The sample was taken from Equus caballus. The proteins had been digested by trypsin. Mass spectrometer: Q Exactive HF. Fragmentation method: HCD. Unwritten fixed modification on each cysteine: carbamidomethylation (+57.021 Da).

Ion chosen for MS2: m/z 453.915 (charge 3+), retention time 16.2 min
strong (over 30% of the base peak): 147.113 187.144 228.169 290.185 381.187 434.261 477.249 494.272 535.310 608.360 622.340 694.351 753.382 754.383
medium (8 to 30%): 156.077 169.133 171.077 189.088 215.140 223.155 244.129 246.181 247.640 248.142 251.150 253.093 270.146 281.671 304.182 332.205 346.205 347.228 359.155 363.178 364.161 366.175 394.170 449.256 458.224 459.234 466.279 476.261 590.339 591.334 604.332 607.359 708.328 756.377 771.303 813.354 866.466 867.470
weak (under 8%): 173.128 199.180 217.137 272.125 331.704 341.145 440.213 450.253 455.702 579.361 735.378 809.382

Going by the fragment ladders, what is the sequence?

The precursor has m/z 453.915 and charge 3+, which gives a neutral mass of 1358.723 Da.

The y series is read from the C-terminus and starts from water plus a proton (19.018):
y1 147.113: +128.095 = K
y2 246.181: +99.068 = V
y3 347.228: +101.047 = T
y4 434.261: +87.033 = S
y5 535.310: +101.049 = T
y6 622.340: +87.030 = S
y7 753.382: +131.042 = M
y8 866.466: +113.084 = L/I
From the last y ion to the intact peptide (MH+): 493.26 = an unresolved gap

b series (read from the N-terminus; start 1.007, a proton):
b2 244.129: +243.122 = a gap (could be D + K, or R + S, in either order)
b3 381.187: +137.058 = H
b4 494.272: +113.085 = L/I
b5 607.359: +113.087 = L/I

What the steps support is [243.122 Da]HLLMSTSTVK; they leave the rest open. Each L may be isoleucine.

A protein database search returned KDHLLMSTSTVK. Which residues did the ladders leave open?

KD accounts for the 243.122 gap (calc. 243.122).
Total: 1358.723 Da calculated, 1358.723 Da from the precursor.

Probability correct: 99%
Fragment ions: y1 (147.113), int(ST-18) (171.077), int(ST) (189.088), int(HL-28) (223.155), y2-18 (228.169), b2 (244.129), y2 (246.181), b4^2 (247.640), int(HL) (251.150), int(DH) (253.093), b5^2 (304.182), y3 (347.228), b3-18 (363.178), b3-17 (364.161), int(DHL) (366.175), b3 (381.187), y4 (434.261), a4 (466.279), b4-18 (476.261), b4-17 (477.249), b4 (494.272), y5 (535.310), a5 (579.361), y6-18 (604.332), b5 (607.359), y6 (622.340), y7-18 (735.378), y7 (753.382), y8 (866.466)